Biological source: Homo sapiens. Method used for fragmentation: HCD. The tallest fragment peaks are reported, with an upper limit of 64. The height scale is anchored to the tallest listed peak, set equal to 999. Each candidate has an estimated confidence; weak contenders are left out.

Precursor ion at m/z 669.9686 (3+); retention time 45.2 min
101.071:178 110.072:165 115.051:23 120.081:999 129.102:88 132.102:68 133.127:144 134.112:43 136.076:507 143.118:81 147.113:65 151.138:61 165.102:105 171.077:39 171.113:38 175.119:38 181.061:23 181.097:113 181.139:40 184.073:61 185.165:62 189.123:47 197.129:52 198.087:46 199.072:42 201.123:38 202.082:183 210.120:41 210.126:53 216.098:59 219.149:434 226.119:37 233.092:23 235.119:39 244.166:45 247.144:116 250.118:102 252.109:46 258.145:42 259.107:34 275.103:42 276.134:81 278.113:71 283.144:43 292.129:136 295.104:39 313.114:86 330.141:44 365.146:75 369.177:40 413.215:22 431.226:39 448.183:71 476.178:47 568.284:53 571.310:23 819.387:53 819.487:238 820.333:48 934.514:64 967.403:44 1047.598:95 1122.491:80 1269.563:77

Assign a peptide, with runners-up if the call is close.
VFQSNYFDSTHNHQNGL - 0.99

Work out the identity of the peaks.
y(1)	132.102
y(2)	189.123
y(4)	431.226
y(5)	568.284
y(7)	819.387
y(10)	1122.491
y(11)	1269.563
b(2)	247.144
y(2)-H2O	171.113
y(4)-H2O	413.215
y(5)-NH3^2+	276.134
a(2)	219.149
int SN-H2O	184.073
int QS-H2O	198.087
int SN	202.082
int QS	216.098
int NY-CO	250.118
int HN	252.109
int NY	278.113
int QSN	330.141
int SNY	365.146
immonium Q	101.071
immonium H	110.072
immonium F	120.081
immonium Y	136.076

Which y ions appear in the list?
y1, y2, y4, y5, y7, y10 and y11.